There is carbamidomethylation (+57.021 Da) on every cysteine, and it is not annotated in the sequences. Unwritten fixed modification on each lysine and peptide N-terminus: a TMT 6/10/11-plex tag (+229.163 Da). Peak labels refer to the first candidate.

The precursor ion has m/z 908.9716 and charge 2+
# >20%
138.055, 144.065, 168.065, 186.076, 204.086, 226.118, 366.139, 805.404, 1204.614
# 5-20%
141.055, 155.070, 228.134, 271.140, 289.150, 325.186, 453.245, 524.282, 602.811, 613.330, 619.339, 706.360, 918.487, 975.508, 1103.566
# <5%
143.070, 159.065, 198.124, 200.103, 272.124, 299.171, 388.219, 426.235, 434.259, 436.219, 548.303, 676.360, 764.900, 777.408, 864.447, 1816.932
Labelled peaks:
  289.15 y3 +QAA
  388.22 y4 +V
  613.33 y6 +PQ
  434.26 b2 +GF
  548.30 b4 +GG
  619.34 b5 +A
  676.36 b6 +G
  805.40 b7 +E
  918.49 b8 +L
  975.51 b9 +G
  1103.57 b10 +Q
  1204.61 b11 +T
  271.14 y3-H2O
  272.12 y3-NH3
  777.41 a7
  1816.93 p
Suggested sequence: GFGGAGELGQTPQVQAA (prob. 0.99)
Modified residues: only the fixed ones | Chemical formula: C76[13C]4H126N21[15N]O26 | Mass error: -1.7 ppm | Bonds covered: 11 of 16 | Protein: Golgi membrane protein 1 (GOLM1, Q8NBJ4) | Residues: 289-305 | Species: Homo sapiens | Precursor neutral mass: 1815.929 Da | Termini: one end was not made by the enzyme | Order taken from the database: G1-F2, P12-Q13, Q15-A17

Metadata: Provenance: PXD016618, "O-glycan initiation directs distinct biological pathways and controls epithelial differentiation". Origin (species): Homo sapiens. Enzyme: trypsin.